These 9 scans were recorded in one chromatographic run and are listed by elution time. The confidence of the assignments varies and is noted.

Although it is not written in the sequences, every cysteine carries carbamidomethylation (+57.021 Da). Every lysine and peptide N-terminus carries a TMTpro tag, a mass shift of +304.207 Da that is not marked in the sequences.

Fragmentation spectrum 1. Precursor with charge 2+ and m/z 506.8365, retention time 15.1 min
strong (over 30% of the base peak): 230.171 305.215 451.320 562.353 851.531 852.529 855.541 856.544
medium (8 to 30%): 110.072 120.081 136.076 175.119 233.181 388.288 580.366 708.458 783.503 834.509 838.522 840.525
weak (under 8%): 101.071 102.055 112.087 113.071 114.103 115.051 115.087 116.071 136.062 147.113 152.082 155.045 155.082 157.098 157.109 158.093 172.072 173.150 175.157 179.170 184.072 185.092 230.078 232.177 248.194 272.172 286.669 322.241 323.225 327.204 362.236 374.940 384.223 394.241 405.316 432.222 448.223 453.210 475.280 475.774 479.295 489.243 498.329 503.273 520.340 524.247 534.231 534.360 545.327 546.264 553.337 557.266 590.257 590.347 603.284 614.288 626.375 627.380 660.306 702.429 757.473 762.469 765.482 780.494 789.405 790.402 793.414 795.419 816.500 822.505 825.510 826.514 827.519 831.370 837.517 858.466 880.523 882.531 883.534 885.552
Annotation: no assignments
Match: not identified

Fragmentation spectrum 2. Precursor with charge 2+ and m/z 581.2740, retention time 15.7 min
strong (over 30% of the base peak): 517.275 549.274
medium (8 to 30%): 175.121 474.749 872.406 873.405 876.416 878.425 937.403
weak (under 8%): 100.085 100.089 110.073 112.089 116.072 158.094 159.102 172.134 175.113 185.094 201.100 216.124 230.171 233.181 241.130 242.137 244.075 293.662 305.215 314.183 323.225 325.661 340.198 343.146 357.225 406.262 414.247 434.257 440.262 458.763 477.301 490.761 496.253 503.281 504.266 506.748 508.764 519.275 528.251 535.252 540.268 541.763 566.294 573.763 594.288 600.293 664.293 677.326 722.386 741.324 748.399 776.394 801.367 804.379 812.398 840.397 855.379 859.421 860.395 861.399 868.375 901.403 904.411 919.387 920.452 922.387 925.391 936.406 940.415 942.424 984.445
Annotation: no assignments
Match: none found

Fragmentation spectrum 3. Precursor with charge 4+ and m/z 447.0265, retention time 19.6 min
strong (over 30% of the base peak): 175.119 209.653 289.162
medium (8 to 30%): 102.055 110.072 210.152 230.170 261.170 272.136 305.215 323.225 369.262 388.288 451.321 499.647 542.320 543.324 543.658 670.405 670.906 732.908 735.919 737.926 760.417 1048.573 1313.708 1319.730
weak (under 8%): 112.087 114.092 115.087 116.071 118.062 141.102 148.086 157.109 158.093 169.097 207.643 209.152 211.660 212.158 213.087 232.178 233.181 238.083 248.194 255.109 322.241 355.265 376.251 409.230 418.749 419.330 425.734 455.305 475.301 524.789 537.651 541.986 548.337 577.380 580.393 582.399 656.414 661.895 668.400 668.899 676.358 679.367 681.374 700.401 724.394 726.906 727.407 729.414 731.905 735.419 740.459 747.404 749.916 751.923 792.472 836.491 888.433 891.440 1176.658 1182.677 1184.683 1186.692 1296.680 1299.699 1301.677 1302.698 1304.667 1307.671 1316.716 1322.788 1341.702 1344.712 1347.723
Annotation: 175.119 is y1, 289.162 is y2, 836.491 is y4, 418.749 is y4++, 1048.573 is y6, 524.789 is y6++, 369.262 is b1++, 475.301 is b3++, 499.647 is b5+++, 157.109 is y1-H2O, 158.093 is y1-NH3, 272.136 is y2-NH3, 740.459 is b5-NH3++, 760.417 is int(PDKD), 112.087 is imm R-NH3, 305.215 is tag ion
Match: KPDKDNR
Confidence in the match: 55%

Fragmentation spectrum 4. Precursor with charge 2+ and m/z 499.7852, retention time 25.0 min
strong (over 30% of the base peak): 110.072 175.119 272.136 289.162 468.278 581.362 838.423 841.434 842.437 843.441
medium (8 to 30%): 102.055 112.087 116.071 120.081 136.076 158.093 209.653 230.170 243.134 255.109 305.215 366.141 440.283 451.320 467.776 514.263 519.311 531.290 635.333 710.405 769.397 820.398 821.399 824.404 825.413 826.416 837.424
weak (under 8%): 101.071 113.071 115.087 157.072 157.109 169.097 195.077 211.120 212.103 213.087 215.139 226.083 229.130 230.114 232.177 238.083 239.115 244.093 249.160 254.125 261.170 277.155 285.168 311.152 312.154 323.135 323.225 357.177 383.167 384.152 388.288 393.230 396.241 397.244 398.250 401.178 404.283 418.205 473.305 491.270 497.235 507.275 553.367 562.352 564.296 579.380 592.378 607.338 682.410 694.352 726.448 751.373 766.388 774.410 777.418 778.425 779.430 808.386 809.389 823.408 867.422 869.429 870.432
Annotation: no assignments
Match: no confident match

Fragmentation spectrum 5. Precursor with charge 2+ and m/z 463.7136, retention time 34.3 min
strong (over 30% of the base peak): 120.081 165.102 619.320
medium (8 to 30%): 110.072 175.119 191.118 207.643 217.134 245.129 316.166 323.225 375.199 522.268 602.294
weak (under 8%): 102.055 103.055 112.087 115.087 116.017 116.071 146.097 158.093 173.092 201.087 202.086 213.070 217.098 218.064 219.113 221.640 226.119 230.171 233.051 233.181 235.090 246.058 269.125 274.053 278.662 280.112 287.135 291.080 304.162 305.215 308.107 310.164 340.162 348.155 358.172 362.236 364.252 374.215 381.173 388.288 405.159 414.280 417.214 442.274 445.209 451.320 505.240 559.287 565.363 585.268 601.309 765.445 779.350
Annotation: no assignments
Match: no confident match

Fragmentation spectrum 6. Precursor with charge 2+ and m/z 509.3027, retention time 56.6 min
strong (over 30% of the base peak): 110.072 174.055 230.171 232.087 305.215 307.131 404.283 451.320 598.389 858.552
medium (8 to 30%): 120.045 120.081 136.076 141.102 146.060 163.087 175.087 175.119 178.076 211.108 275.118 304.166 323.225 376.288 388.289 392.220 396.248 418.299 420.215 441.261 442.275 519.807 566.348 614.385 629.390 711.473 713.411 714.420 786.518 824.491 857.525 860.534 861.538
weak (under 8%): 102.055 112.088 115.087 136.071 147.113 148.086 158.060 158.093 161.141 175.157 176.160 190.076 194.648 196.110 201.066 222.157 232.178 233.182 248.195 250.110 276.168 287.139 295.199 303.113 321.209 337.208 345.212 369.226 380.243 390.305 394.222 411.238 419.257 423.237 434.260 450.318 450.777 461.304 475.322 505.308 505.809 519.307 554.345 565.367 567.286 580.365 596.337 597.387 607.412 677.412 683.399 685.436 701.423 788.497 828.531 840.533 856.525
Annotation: no assignments
Match: not identified

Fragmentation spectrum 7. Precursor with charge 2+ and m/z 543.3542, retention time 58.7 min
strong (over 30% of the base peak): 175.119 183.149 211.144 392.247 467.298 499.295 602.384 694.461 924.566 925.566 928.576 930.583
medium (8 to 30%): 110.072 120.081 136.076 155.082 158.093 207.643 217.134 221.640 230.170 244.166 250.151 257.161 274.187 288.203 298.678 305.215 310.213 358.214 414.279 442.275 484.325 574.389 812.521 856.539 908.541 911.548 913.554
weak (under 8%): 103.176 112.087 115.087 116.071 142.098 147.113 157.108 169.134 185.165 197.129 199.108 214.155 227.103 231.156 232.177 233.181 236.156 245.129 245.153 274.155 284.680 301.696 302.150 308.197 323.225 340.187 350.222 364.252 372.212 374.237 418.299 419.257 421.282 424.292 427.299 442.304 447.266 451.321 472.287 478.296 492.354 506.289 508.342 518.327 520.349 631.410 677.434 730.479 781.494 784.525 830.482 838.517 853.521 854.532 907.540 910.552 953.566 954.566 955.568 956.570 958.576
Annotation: no assignments
Match: unidentified

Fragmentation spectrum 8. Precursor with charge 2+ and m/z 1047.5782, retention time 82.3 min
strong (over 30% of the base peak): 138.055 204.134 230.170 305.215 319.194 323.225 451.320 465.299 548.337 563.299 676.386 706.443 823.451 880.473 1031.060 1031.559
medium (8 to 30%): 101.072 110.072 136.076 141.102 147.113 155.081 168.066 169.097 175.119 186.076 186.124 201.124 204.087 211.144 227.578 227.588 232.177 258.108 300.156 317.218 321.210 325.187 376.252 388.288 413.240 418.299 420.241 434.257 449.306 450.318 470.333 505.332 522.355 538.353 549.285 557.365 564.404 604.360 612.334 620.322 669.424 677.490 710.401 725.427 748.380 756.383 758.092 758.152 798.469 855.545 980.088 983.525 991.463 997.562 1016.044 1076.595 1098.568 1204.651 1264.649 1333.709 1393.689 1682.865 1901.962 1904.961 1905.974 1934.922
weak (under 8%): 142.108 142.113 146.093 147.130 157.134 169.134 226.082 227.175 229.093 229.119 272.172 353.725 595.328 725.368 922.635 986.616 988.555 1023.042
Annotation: no assignments
Match: unknown

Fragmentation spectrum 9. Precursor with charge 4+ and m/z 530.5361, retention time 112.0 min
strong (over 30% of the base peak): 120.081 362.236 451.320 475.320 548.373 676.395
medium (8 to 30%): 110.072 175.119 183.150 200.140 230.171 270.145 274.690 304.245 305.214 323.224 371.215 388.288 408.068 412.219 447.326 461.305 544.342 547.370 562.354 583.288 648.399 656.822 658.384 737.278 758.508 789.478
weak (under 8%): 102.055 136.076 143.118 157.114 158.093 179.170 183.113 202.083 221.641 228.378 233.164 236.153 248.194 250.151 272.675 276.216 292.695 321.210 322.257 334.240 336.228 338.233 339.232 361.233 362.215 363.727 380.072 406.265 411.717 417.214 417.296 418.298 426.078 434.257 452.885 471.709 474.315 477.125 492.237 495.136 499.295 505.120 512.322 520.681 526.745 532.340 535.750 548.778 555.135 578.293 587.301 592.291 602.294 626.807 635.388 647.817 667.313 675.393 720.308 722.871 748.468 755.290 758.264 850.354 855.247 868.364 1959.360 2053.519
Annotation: no assignments
Match: no peptide assigned

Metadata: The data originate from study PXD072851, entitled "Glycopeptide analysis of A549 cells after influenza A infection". The sample: organism: Homo sapiens; influenza A virus; strain: A549; material: cells; fraction: F13. Proteolysis was carried out with trypsin. The experiment used HCD for fragmentation.